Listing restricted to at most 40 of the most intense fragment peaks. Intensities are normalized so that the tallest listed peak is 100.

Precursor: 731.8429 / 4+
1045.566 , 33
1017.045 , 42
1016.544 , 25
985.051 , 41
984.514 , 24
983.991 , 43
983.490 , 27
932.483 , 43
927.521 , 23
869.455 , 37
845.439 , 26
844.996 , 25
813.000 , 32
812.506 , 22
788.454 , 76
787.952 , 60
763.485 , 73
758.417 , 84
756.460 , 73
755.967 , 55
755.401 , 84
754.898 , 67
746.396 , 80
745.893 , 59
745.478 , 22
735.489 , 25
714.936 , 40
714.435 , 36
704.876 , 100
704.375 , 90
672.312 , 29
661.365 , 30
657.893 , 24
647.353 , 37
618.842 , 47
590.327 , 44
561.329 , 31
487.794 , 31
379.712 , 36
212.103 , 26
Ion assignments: 672.312 [b6]
Call: GYNHLSIQTADQLEDMKDTMEDLEK
Reliability: about even, 60%
Observed mass: 2923.342 Da

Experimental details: Sample source (organism): Danio rerio. Proteins were digested with trypsin. Tandem mass spectra were obtained by HCD.